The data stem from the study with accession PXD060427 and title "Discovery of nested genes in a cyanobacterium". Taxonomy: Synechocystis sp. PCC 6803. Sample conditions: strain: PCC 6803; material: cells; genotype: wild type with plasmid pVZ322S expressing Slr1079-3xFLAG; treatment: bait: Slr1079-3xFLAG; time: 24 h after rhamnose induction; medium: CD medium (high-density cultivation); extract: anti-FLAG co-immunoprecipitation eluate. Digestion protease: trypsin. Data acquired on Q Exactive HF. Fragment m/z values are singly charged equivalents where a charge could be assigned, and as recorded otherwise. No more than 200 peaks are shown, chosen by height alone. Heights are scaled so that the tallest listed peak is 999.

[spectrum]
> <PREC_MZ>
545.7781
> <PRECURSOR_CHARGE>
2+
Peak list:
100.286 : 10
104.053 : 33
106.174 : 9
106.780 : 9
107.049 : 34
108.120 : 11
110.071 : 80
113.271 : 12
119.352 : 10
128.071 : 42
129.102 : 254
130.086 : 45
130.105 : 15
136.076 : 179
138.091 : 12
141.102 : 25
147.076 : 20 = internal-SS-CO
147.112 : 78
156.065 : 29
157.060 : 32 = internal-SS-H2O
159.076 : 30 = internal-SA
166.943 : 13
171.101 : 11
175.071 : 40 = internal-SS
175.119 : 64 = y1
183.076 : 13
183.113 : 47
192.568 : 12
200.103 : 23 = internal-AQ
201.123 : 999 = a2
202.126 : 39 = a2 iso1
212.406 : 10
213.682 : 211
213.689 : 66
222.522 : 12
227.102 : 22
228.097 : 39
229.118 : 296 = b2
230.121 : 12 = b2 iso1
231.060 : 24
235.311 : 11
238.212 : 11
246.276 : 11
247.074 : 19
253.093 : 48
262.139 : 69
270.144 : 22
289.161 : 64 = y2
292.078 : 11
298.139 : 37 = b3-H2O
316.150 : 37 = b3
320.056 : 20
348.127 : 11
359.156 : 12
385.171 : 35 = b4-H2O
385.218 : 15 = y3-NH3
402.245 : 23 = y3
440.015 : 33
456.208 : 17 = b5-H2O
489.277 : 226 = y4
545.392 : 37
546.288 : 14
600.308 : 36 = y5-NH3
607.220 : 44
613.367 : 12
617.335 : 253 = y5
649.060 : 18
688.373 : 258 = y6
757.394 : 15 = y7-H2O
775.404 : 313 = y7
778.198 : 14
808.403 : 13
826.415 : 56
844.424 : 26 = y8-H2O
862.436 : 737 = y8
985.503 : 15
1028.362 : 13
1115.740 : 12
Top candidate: DLSSAQSLNR
Estimated confidence: almost certain
Next best: none close
PTMs: none; Elemental formula: C43H75N15O18; Explained intensity: 66%; Bonds covered: 8 of 9; Protein match: Glucose-6-phosphate 1-dehydrogenase (zwf, P73411); Residues: 172-181; Protein's organism: Synechocystis sp.; Precursor neutral mass: 1089.542 Da; Order taken from the database: D1-L2